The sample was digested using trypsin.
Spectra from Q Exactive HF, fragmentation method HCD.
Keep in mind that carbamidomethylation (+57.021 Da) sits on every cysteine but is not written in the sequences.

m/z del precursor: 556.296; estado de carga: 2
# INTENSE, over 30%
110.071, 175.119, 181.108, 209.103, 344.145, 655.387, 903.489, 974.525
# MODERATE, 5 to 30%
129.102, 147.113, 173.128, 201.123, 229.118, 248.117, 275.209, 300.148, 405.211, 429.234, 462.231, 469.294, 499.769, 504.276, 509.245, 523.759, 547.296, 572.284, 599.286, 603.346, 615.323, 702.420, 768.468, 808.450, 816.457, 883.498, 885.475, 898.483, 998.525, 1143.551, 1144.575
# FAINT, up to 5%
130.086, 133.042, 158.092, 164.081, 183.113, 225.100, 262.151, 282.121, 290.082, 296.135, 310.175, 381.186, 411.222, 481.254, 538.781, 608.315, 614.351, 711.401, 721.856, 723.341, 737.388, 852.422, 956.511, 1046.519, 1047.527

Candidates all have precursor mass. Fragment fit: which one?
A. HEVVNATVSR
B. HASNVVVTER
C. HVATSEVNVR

HASNVVVTER, choice B.

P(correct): 99%
Peaks accounted for: imm. H at 110.071 | y1-NH3 at 158.092 | int VT-CO at 173.128 | y1 at 175.119 | a2 at 181.108 | int VT-H2O at 183.113 | int VT at 201.123 | b2 at 209.103 | b3 at 296.135 | y3 at 405.211 | int VVTE at 429.234 | a5 at 481.254 | y4 at 504.276 | b5 at 509.245 | precursor-H2O(2+) at 547.296 | y5 at 603.346 | b6 at 608.315 | y6 at 702.420 | y7 at 816.457 | y8-H2O at 885.475 | y8 at 903.489 | y9-H2O at 956.511 | y9 at 974.525